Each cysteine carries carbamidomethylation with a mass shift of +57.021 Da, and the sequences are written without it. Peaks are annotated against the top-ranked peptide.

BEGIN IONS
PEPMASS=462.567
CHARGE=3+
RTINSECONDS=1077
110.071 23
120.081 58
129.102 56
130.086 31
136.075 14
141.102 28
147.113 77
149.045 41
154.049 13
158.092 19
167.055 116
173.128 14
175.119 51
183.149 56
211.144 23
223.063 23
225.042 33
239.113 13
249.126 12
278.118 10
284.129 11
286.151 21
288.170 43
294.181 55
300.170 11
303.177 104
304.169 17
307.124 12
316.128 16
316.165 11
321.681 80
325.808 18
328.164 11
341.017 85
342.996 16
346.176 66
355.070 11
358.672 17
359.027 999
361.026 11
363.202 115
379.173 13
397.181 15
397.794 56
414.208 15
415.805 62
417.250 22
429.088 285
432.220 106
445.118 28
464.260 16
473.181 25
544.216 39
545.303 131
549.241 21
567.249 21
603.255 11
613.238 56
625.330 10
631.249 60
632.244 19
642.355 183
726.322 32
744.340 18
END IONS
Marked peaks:
* 175.119 = y1
* 303.177 = y2
* 432.220 = y3
* 545.303 = y4
* 642.355 = y5
* 321.681 = y5^2+
* 473.181 = b4
* 544.216 = b5
* 631.249 = b6
* 316.128 = b6^2+
* 744.340 = b7
* 158.092 = y1-17
* 286.151 = y2-17
* 414.208 = y3-18
* 625.330 = y5-17
* 567.249 = b6-64
* 613.238 = b6-18
* 307.124 = b6-18^2+
* 726.322 = b7-18
* 603.255 = a6
* 397.181 = THAS internal
* 110.071 = imm. H
Peptide call: SM[Oxidation]THASIPLEQR
How sure: fairly high
Elemental formula: C57H96N18O20S
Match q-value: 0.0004
Observed mass: 1384.679 Da
Termini: one end was not made by the enzyme
Residues the ladder does not order: S1-H4

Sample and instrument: Enzymatic digestion was performed using trypsin. Instrument: Q Exactive (fragmentation by HCD).